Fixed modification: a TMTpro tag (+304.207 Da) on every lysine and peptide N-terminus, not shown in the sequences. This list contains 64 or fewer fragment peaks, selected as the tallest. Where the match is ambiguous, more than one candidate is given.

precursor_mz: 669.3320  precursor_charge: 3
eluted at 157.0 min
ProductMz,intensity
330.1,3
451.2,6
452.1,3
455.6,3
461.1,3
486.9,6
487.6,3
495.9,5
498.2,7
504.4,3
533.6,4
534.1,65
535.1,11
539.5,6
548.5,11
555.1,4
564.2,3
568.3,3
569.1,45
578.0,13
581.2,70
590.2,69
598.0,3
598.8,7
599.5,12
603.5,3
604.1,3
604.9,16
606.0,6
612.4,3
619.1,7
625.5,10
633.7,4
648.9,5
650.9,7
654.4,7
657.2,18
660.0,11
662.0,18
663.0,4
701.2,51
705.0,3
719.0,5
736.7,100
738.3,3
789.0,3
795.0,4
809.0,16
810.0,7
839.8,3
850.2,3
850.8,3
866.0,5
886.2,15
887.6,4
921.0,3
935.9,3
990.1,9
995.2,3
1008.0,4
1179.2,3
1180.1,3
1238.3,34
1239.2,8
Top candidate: VTDVFETTFGAPDM[Oxidation]R 0.99
Cleavages seen: 7 of 14 | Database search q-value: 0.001 | Precursor neutral mass: 2004.974 Da
Fragment matches:
455.6 y_8^2+
534.1 y_4
535.1 y_4 isotope
548.5 b_7^2+
590.2 b_8-H2O^2+
599.5 b_8^2+
604.9 y_5
606.0 y_5 isotope
662.0 y_6
663.0 y_6 isotope
701.2 b_10^2+
719.0 b_4
736.7 b_11^2+
809.0 y_7
810.0 y_7 isotope
995.2 b_6

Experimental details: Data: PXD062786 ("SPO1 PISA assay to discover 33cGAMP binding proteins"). The sample under study is from Bacillus phage SPO1. Experimental condition: material: phage-infected cell lysate; extract: soluble protein after heat treatment (PISA); multiplexed conditions: buffer control, 3′3′-cGAMP 200 µM, 3′3′-cGG 200 µM; heat gradient 48–58 °C. Protease for the digest: trypsin. These are CID spectra acquired on Orbitrap Eclipse. Fragments were measured at unit resolution, so match them within 0.5 m/z.